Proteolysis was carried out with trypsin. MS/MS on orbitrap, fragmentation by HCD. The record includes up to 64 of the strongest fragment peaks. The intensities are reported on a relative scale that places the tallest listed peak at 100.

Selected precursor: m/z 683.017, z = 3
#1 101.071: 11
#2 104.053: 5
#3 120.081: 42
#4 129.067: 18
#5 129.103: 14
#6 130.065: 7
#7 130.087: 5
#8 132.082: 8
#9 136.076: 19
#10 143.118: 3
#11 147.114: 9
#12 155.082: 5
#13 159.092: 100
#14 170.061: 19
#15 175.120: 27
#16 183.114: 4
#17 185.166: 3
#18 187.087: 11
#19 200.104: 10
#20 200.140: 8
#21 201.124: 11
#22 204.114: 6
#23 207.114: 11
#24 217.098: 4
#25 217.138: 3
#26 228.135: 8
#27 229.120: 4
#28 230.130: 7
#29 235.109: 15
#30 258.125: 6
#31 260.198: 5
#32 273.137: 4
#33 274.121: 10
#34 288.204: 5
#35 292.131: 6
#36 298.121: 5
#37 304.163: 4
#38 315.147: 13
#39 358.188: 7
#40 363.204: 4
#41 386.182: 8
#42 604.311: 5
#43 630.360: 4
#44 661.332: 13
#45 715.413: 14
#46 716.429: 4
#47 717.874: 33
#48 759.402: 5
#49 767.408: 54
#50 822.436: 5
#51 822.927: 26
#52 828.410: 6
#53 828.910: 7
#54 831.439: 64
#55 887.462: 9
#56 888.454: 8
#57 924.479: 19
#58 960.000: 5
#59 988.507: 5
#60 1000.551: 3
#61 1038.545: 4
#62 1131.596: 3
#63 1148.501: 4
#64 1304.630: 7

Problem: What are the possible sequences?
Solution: AGAWQVINYREENLVER
Est. probability: 0.99
Also possible: nothing close

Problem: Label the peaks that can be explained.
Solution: 101.071 -> a2, 129.067 -> b2, 136.076 -> imm(Y), 159.092 -> imm(W), 175.120 -> y1, 200.104 -> b3, 200.140 -> internal QV-CO, 201.124 -> internal VE-CO, 228.135 -> internal QV, 229.120 -> internal VE, 230.130 -> internal AW-CO, 258.125 -> internal AW, 304.163 -> y2, 315.147 -> internal WQ, 358.188 -> a4, 386.182 -> b4, 604.311 -> y9++, 630.360 -> y5, 661.332 -> y10++, 717.874 -> y11++, 759.402 -> y6, 767.408 -> y12++, 822.436 -> b8-H2O, 822.927 -> y13-NH3++, 831.439 -> y13++, 888.454 -> y7, 924.479 -> y14++, 960.000 -> y15++, 988.507 -> y16++, 1304.630 -> y10-NH3

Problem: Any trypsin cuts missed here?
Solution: Cleavage did not occur after R10; the total is 1.

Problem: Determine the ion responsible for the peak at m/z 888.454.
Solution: mz=888.454; ion=y7; description=the last 7 residues (EENLVER), charge 1+